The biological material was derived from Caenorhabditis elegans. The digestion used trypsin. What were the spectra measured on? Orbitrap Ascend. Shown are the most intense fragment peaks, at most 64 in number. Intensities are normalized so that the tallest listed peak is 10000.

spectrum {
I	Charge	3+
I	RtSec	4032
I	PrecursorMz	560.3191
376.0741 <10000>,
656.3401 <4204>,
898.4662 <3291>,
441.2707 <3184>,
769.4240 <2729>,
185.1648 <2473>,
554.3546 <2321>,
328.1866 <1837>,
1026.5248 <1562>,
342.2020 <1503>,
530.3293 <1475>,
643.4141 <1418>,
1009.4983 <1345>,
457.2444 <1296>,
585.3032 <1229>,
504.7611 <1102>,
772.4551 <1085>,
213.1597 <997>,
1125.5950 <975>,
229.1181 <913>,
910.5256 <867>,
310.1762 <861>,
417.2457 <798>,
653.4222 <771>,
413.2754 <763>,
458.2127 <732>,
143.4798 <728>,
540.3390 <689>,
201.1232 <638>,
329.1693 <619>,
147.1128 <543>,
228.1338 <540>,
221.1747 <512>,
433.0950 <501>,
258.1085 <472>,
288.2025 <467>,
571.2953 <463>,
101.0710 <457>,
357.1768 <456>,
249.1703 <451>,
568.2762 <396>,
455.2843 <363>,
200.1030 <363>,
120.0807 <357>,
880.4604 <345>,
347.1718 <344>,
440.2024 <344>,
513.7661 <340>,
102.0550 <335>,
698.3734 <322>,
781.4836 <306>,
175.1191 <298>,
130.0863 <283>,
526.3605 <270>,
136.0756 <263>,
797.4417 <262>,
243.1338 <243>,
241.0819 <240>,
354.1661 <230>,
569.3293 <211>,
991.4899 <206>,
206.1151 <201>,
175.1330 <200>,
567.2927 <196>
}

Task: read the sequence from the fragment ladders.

Precursor neutral mass is 1677.935 Da (m/z 560.3191, charge state 3+).

y ladder from the C-terminus, baseline water + proton = 19.018:
y1 147.1128: +128.0950 = K
y2 310.1762: +163.0634 = Y
y3 457.2444: +147.0682 = F
y4 585.3032: +128.0588 = Q
y5 656.3401: +71.0369 = A
y6 769.4240: +113.0839 = L/I
y7 898.4662: +129.0422 = E
y8 1026.5248: +128.0586 = Q
y9 1125.5950: +99.0702 = V
Going from the last y ion to the whole peptide (MH+): 553.35 = a gap that this step does not resolve

Beginning at a proton (1.007), read the b ions from the N-terminus:
b2 213.1597: +212.1524 = tentatively L/I + V, order unknown
b3 328.1866: +115.0269 = D
b4 441.2707: +113.0841 = L/I
b5 554.3546: +113.0839 = L/I
b6 653.4222: +99.0676 = V
b7 781.4836: +128.0614 = Q
b8 910.5256: +129.0420 = E

Result: [212.1524]DLLVQELAQFYK, incomplete where a mass is shown. Leu and Ile weigh the same, so both are written L.

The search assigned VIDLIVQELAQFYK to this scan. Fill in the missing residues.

VI weighs 212.152, for the gap of 212.1524.
Total: 1677.934 Da calculated, 1677.935 Da from the precursor.

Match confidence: 99%
Assignments: imm. Q (101.0710); imm. E (102.0550); imm. F (120.0807); y1-NH3 (130.0863); imm. Y (136.0756); y1 (147.1128); a2 (185.1648); internal AQ (200.1030); internal ID-CO (201.1232); b2 (213.1597); internal VQ (228.1338); internal ID (229.1181); internal EL (243.1338); internal QE (258.1085); y2 (310.1762); b3 (328.1866); internal IDL (342.2020); internal AQF (347.1718); internal VQE (357.1768); a4 (413.2754); b4 (441.2707); internal IDLI (455.2843); y3 (457.2444); y8-H2O 2+ (504.7611); y8 2+ (513.7661); a5 (526.3605); b5 (554.3546); y4-H2O (567.2927); y4-NH3 (568.2762); y4 (585.3032); b6 (653.4222); y5 (656.3401); y6 (769.4240); b7 (781.4836); y7-H2O (880.4604); y7 (898.4662); b8 (910.5256); y8-NH3 (1009.4983); y8 (1026.5248); y9 (1125.5950)